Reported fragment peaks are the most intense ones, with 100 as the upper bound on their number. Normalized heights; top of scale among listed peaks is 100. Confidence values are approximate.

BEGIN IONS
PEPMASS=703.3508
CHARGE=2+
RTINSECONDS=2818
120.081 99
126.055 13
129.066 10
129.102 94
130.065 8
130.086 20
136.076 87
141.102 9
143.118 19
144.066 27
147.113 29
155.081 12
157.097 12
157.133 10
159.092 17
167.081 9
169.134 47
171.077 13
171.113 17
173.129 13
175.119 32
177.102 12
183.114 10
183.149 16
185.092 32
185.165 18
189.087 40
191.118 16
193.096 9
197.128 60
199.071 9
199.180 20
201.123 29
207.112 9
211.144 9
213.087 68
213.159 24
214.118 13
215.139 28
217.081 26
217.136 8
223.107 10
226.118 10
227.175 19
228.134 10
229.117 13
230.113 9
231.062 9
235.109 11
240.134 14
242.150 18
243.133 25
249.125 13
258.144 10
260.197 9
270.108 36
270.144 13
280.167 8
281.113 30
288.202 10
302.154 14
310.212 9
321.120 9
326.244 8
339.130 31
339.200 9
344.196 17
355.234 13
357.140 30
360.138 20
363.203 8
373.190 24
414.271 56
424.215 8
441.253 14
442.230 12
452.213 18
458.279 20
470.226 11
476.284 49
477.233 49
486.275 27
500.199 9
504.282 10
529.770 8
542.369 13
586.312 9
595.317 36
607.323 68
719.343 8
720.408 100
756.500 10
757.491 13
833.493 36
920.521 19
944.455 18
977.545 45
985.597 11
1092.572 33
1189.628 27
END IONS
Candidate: DTPDGSILMSTRL
Reliability: almost certain
Close rivals: none in contention
Calculated monoisotopic mass: 1404.6919 Da
Precursor error: -3.4 ppm
Share of listed intensity explained: 27%
Protein: Solute carrier family 22 member 12 (Slc22a12, Q8CFZ5)
Protein positions: 541-553
Species: Mus musculus
Specificity: one end was not made by the enzyme
Matched peaks:
* 189.087 = a2
* 199.071 = b2-H2O
* 217.081 = b2
* 240.134 = int. GSI-H2O
* 258.144 = int. GSI
* 270.108 = int. PDG
* 288.202 = y2
* 357.140 = int. PDGS
* 470.226 = int. PDGSI
* 476.284 = y4
* 586.312 = y11-H2O^2
* 595.317 = y11^2
* 607.323 = y5
* 720.408 = y6
* 833.493 = y7
* 920.521 = y8
* 977.545 = y9
* 1092.572 = y10
* 1189.628 = y11

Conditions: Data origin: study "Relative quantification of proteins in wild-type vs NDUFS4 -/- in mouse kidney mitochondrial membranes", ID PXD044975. Sample from Mus musculus. The proteins were cleaved with trypsin. Fragmentation by HCD; spectra measured on Q Exactive HF.